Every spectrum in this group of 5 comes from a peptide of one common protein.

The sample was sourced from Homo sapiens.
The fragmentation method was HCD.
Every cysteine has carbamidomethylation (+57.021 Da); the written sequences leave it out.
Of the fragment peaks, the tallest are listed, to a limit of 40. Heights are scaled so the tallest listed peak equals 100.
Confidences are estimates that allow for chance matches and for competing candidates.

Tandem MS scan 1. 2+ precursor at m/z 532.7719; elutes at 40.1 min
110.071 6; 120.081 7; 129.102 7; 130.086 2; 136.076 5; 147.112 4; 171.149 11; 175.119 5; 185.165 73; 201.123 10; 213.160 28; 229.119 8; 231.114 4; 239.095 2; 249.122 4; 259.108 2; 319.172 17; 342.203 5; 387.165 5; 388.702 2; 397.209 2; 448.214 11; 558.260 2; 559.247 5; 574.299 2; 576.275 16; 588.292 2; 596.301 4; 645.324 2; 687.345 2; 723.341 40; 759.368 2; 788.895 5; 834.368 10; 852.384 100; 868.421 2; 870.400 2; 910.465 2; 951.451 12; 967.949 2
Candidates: {"LVEFQEGSR": 0.99}
Labelled peaks: 120.081 immonium F, 175.119 y1, 185.165 a2, 201.123 int(VE-28), 213.160 b2, 229.119 int(VE), 319.172 y3, 342.203 b3, 448.214 y4, 558.260 y5-18, 559.247 y5-17, 576.275 y5, 723.341 y6, 834.368 y7-18, 852.384 y7, 951.451 y8

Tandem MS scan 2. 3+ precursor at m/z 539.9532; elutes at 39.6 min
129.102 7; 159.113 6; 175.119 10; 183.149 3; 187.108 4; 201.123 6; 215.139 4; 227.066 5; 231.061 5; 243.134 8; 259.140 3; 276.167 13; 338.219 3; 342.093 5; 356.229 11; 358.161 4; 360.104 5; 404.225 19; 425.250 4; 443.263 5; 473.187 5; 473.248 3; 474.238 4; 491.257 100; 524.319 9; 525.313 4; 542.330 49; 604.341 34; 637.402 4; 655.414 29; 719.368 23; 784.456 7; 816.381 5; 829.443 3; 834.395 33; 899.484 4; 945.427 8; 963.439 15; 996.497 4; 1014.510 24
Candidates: {"KQVSVLEDDLSQTR": 0.99}
Labelled peaks: 159.113 int(VS-28), 175.119 y1, 187.108 int(VS), 201.123 int(LS), 215.139 int(LE-28), 231.061 int(DD), 243.134 int(LE), 259.140 y2-17, 276.167 y2, 338.219 b3-18, 342.093 int(EDD-18), 356.229 b3, 358.161 int(LED), 360.104 int(EDD), 404.225 y3, 425.250 b4-18, 443.263 b4, 473.187 int(LEDD), 473.248 y4-18, 491.257 y4, 524.319 b5-18, 542.330 b5, 604.341 y5, 637.402 b6-18, 655.414 b6, 719.368 y6, 784.456 b7, 816.381 y7-18, 834.395 y7, 899.484 b8, 945.427 y8-18, 963.439 y8, 996.497 b9-18, 1014.510 b9

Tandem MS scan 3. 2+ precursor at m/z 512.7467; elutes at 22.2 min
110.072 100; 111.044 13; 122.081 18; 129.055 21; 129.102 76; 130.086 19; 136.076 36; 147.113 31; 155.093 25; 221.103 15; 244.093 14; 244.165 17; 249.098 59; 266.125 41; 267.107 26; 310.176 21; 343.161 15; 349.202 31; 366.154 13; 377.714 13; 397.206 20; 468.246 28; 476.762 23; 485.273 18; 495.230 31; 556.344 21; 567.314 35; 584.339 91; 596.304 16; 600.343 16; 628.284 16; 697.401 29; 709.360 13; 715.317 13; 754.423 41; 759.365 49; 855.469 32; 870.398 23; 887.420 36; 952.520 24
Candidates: {"HQYAQSYK": 0.99}
Labelled peaks: 110.072 immonium H, 129.102 y1-18, 130.086 y1-17, 136.076 immonium Y, 147.113 y1, 249.098 b2-17, 266.125 b2, 310.176 y2, 397.206 y3, 596.304 y5, 628.284 b5, 715.317 b6, 759.365 y6, 870.398 y7-17, 887.420 y7

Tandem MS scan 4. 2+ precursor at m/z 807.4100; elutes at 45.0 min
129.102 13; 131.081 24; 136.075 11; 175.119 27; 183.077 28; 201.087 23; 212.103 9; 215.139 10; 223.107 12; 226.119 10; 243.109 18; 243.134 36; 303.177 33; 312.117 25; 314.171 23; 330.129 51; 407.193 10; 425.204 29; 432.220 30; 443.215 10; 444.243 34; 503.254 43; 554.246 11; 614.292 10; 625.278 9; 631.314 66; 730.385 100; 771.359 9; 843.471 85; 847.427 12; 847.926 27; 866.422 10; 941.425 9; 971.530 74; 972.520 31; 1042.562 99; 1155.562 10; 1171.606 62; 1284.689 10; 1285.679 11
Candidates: {"EAELEAQLVQAEQR": 0.99}
Labelled peaks: 175.119 y1, 183.077 b2-18, 201.087 b2, 215.139 int(EL-28), 243.134 int(EL), 303.177 y2, 312.117 b3-18, 314.171 int(AEL), 330.129 b3, 425.204 b4-18, 432.220 y3, 443.215 b4, 503.254 y4, 554.246 b5-18, 614.292 y5-17, 625.278 b6-18, 631.314 y5, 730.385 y6, 771.359 b7, 843.471 y7, 866.422 b8-18, 971.530 y8, 1042.562 y9, 1171.606 y10, 1284.689 y11

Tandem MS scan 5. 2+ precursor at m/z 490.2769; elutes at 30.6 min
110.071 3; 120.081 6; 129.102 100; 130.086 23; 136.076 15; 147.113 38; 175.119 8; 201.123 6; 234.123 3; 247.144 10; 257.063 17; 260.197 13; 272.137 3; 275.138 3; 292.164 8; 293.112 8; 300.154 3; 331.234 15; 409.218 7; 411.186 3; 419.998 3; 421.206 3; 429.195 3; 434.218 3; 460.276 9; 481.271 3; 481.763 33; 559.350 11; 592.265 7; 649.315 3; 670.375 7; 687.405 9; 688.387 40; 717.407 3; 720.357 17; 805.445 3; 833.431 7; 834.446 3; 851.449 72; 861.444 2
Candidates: {"KYEVEALK": 0.99}
Labelled peaks: 129.102 y1-18, 130.086 y1-17, 136.076 immonium Y, 147.113 y1, 260.197 y2, 275.138 b2-17, 292.164 b2, 293.112 int(YE), 300.154 int(VEA), 331.234 y3, 421.206 b3, 429.195 int(EVEA), 460.276 y4, 481.271 precursor-18^2+, 481.763 precursor-17^2+, 559.350 y5, 649.315 b5, 670.375 y6-18, 688.387 y6, 720.357 b6, 805.445 a7, 833.431 b7, 851.449 y7

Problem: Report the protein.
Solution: Nuclear distribution protein nudE-like 1 (NDEL1, Q9GZM8).

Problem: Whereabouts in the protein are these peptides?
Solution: LVEFQEGSR (37-45), EAELEAQLVQAEQR (48-61), KYEVEALK (73-80), HQYAQSYK (85-92), KQVSVLEDDLSQTR (92-105).

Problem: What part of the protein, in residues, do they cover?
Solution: Residues covered: 52; residues in the protein: 345; coverage: 15%.